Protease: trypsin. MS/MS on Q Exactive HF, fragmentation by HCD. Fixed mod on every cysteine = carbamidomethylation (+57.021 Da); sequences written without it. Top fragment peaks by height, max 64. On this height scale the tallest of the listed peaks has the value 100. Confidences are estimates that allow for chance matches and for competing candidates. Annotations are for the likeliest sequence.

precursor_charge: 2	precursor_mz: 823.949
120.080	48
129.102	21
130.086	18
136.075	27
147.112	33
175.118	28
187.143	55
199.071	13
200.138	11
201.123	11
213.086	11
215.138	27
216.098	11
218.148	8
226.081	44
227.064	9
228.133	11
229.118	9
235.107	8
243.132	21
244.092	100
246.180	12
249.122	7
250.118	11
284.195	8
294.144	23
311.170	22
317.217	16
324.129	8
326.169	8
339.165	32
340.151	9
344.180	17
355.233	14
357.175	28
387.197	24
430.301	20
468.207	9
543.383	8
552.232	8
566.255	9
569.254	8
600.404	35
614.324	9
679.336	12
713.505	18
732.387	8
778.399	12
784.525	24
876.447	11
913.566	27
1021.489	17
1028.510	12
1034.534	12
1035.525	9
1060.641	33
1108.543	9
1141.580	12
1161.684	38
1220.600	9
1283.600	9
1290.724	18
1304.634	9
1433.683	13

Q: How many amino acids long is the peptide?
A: Number of residues: 15.

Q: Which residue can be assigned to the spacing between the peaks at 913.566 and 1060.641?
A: The distance between the peaks is 147.075, which fits the residue mass of phenylalanine (F), 147.068.

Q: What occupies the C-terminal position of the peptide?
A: Lysine [K].

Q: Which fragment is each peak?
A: 147.11 -> y(1), 246.18 -> y(2), 317.22 -> y(3), 430.30 -> y(4), 543.38 -> y(5), 600.40 -> y(6), 784.53 -> y(8), 913.57 -> y(9), 1060.64 -> y(10), 1161.68 -> y(11), 1290.72 -> y(12), 244.09 -> b(2), 357.18 -> b(3), 129.10 -> y(1)-H2O, 130.09 -> y(1)-NH3, 226.08 -> b(2)-H2O, 227.06 -> b(2)-NH3, 339.17 -> b(3)-H2O, 340.15 -> b(3)-NH3, 468.21 -> b(4)-H2O, 569.25 -> b(5)-H2O, 216.10 -> a(2), 200.14 -> internal-NL-CO, 215.14 -> internal-LE-CO, 228.13 -> internal-NL, 243.13 -> internal-LE, 249.12 -> internal-TF, 284.20 -> internal-IGL, 326.17 -> internal-LET-H2O, 344.18 -> internal-LET, 355.23 -> internal-AIGL, 120.08 -> immonium F

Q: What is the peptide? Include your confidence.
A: ENLETFEAIGLLAVK, secure, 99%